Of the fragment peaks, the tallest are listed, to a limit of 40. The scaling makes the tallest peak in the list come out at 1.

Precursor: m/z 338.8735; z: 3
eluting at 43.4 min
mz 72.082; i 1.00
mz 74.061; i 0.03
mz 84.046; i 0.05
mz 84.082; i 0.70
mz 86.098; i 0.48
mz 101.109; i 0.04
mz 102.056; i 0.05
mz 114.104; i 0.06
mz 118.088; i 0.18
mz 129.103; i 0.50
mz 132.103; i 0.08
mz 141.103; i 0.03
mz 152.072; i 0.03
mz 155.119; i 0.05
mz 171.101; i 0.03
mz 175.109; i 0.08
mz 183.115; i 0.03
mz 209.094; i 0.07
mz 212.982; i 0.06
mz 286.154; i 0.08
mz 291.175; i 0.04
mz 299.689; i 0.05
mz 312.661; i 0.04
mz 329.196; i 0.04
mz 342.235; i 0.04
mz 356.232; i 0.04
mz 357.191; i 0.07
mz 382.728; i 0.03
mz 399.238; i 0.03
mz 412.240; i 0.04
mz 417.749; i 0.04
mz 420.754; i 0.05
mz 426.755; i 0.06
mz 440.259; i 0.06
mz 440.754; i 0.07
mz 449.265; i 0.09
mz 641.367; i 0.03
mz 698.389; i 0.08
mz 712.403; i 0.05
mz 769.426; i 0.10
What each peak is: 118.09 y(1), 175.11 y(2), 299.69 b(5)++, 356.23 b(6)++, 420.75 b(7)++, 449.27 b(8)++, 183.12 b(2)-NH3, 291.18 b(5)-NH3++, 412.24 b(7)-NH3++, 440.26 b(8)-H2O++, 440.75 b(8)-NH3++, 101.11 a(1), 286.15 ER internal, 399.24 LER internal, 72.08 immonium V, 84.05 immonium E-H2O, 84.08 immonium K-NH3, 86.10 immonium L/I, 102.06 immonium E
Proposed sequence: KALERLEGV, probability 99%
Mods: none | Chemical formula: C44H79N13O14 | Calculated mass: 1013.5869 Da | Precursor mass error: +11.5 ppm | Share of listed intensity explained: 67% | Taxon: Homo sapiens

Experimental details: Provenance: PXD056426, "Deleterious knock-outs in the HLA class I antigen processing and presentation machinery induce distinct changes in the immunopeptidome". The sample comes from Homo sapiens. The study examines how knocking out single genes of the HLA class I antigen processing and presentation machinery (B2M, TAP1, TAP2, TAPBP, IRF2, PDIA3, ERAP1, GANAB, SPPL3, CANX, CALR) in isogenic HAP1 cells changes the presented immunopeptidome compared with wild type cells. Three biological replicates per clone were immunoprecipitated for HLA-I peptides and measured by DDA and DIA, alongside shotgun proteomics. Recorded for this sample: strain: HAP1; material: cultured cells; extract: HLA class I immunopeptides (W6/32 immunoprecipitation). Digestion: none; peptides measured without protease treatment. Spectra from Q Exactive HF, fragmentation method HCD.